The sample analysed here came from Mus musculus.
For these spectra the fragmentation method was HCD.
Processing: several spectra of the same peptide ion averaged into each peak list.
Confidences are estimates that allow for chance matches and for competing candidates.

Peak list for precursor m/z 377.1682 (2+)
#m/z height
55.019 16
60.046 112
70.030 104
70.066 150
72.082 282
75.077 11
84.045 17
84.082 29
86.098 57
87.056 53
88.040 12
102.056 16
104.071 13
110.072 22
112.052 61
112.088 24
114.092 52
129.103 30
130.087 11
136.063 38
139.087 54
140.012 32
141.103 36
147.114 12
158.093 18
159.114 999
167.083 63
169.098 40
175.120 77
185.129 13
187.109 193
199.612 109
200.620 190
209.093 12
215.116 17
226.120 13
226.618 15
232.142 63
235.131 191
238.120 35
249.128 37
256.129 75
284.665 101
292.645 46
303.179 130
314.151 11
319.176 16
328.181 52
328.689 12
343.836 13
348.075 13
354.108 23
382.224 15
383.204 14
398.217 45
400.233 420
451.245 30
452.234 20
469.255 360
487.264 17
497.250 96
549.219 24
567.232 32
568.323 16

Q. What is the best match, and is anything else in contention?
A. SVS(ph)PAGR, 0.99

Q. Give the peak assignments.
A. 60.046 (a1), 70.066 (imm(P)), 72.082 (imm(V)), 112.088 (imm(R-NH3)), 158.093 (y1-NH3), 159.114 (a2), 169.098 (b2-H2O), 175.120 (y1), 187.109 (b2), 200.620 (y4(2+)), 215.116 (y2-NH3), 226.120 (int(PAG)), 232.142 (y2), 235.131 (y5-H3PO4(2+)), 256.129 (b3-H3PO4), 284.665 (y6-H3PO4(2+)), 303.179 (y3), 328.181 (p-H3PO4(2+)), 328.689 (p-H3PO4(2+) iso1), 354.108 (b3), 382.224 (y4-H2O), 383.204 (y4-NH3), 400.233 (y4), 469.255 (y5-H3PO4), 549.219 (y5-H2O), 567.232 (y5), 568.323 (y6-H3PO4)

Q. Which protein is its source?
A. Titin (Ttn, A2ASS6), residues 305 to 311.

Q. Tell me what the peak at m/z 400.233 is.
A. The peak at m/z 400.233 is assigned to y4, which represents the last 4 residues (PAGR), charge 1+.

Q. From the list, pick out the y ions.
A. y1, y2, y3, y4 and y5.